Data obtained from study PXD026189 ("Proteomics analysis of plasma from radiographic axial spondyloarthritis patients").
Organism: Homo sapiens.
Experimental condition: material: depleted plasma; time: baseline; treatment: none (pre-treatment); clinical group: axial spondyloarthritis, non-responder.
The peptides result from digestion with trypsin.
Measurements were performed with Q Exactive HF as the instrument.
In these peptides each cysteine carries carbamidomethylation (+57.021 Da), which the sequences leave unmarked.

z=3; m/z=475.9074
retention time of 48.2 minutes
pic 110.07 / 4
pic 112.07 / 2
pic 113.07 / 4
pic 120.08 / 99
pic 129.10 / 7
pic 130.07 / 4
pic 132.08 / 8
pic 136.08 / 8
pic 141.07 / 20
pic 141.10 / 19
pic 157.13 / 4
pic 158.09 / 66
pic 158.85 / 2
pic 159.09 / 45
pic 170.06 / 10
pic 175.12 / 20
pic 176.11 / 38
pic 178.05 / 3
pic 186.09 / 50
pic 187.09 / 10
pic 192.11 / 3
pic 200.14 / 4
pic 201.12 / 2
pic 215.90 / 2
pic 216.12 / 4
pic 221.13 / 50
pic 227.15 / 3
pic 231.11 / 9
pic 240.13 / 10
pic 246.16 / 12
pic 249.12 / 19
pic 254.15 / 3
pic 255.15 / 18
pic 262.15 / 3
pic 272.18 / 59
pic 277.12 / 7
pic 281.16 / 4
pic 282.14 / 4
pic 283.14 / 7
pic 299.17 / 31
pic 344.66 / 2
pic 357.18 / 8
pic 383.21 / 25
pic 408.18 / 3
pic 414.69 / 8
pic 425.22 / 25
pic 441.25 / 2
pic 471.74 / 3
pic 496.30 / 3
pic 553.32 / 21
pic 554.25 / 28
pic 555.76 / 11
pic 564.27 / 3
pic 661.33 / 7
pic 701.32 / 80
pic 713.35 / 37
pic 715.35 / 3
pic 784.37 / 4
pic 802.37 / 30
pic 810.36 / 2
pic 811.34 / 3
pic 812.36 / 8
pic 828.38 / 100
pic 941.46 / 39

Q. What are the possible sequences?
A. NAIWIDCGIHAR (confidence 0.99)

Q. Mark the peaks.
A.
110.07,Imm-H
158.09,a2
159.09,Imm-W
175.12,y1
186.09,b2
192.11,y3 2+
246.16,y2
281.16,b3-H2O
282.14,b3-NH3
299.17,b3
357.18,y6 2+
383.21,y3
414.69,y7 2+
496.30,y4
553.32,y5
555.76,y9-NH3 2+
564.27,y9 2+
810.36,y7-H2O
828.38,y7
941.46,y8

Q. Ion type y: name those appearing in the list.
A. y1, y2, y3, y4, y5, y6, y7, y8 and y9.

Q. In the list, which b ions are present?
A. b2 and b3.

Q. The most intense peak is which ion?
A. What appears at m/z 828.38 is y7, namely the last 7 residues (DCGIHAR), charge 1+.

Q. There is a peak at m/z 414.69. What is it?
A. m/z 414.69 is labelled y7 2+, which refers to the last 7 residues (DCGIHAR), charge 2+.